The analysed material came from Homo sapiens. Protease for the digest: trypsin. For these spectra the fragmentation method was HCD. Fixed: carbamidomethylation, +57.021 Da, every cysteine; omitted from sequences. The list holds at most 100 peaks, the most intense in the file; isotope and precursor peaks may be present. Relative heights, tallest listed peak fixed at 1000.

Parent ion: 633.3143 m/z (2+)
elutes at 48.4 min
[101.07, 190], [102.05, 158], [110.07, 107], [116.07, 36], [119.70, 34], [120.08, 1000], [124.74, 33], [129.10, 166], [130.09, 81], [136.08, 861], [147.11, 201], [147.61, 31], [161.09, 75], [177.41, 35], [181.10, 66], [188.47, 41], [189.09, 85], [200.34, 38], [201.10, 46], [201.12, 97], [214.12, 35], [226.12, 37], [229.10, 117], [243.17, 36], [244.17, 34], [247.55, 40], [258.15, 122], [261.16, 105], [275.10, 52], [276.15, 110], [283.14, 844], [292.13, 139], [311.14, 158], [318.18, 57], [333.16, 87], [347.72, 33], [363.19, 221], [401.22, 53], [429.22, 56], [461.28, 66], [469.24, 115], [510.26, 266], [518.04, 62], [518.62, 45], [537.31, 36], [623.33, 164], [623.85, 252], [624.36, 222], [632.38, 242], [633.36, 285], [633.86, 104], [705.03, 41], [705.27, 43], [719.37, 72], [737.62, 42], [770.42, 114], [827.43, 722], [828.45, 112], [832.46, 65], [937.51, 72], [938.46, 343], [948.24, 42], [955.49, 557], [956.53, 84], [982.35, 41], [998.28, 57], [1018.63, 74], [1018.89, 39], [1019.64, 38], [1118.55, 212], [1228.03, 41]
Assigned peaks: 147.11 [y1 +K], 276.15 [y2 +E], 363.19 [y3 +S], 510.26 [y4 +F], 827.43 [y7 +GFL], 955.49 [y8 +Q], 1118.55 [y9 +Y], 311.14 [b2 +FY], 129.10 [y1-H2O], 130.09 [y1-NH3], 258.15 [y2-H2O], 938.46 [y8-NH3], 469.24 [y8-H2O++], 283.14 [a2], 261.16 [internal-FL], 292.13 [internal-YQ], 318.18 [internal-GFL], 333.16 [internal-QGF], 101.07 [imm. Q], 102.05 [imm. E], 120.08 [imm. F], 136.08 [imm. Y]
Peptide: FYQGFLFSEK (99%)
PTMs: none
Elemental formula: C63H84N12O16
Error: +1.0 ppm
Share of listed intensity explained: 65%
Cleavages seen: 7 of 9
Protein's organism: Homo sapiens
Observed mass: 1264.614 Da